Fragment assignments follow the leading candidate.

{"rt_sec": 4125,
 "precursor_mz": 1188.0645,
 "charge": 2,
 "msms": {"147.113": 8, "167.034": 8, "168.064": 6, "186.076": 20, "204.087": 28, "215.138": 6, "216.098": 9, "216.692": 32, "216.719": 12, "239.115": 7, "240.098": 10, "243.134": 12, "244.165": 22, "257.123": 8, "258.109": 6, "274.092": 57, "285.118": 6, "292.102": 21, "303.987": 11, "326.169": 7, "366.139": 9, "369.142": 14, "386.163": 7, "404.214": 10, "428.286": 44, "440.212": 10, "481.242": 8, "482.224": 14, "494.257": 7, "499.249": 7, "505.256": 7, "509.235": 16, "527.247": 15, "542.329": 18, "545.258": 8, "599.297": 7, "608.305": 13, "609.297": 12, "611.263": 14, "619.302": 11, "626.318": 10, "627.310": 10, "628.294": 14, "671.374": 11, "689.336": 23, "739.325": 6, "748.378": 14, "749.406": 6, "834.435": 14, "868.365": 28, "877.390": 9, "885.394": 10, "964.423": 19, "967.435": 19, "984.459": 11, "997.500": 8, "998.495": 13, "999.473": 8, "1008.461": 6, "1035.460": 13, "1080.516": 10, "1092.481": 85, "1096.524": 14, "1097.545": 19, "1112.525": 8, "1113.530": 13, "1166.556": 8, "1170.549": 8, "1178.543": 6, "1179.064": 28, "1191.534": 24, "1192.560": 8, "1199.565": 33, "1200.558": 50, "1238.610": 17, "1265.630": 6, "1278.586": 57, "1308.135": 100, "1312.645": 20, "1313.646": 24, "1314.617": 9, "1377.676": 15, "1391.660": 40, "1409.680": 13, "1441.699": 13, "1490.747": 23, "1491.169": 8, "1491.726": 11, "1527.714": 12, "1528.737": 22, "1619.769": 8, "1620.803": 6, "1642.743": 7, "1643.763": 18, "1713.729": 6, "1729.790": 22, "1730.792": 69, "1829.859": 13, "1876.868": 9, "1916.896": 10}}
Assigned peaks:
147.11 y1+
216.10 internal GAS
239.12 b2-H2O+
240.10 b2-NH3+
257.12 b2+
258.11 internal GAE
369.14 b3-NH3+
386.16 b3+
404.21 y4+
481.24 b4-H2O+
482.22 b4-NH3+
499.25 b4+
505.26 y5+
611.26 b5-NH3+
619.30 y6+
628.29 b5+
739.33 b6-NH3+
868.37 b7-NH3+
877.39 y8+
885.39 b7+
964.42 y9+
967.44 b8-NH3+
984.46 b8+
1035.46 y10+
1080.52 b9-NH3+
1092.48 y11+
1097.55 b9+
1166.56 b10-H2O+
1179.06 prec-H2O++
1191.53 y12+
1265.63 b11-H2O+
1278.59 y13+
1391.66 y14+
1490.75 y15+
1619.77 y16+
1730.79 y17-NH3+
1876.87 y18+
Potential peptides:
#1 QQELEQEVLSVGASEENTGAEK (0.99)
PTMs: none
Calculated mass: 2374.1136 Da
Explained intensity: 39%
Cleavages seen: 17 of 21
Protein match: Nesprin-2 (SYNE2, F1MF78)
Protein's organism: Bos taurus
Precursor neutral mass: 2374.114 Da
Order not shown by the fragments: G19-E21

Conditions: Organism of origin: Bos taurus. Testis tissue homogenized, digested with PreOmics iST kit; label-free DDA on Q Exactive HF-X with M-Class UPLC, C18 column, 85 min gradient. Digestion was done with trypsin. Fragmentation technique: HCD.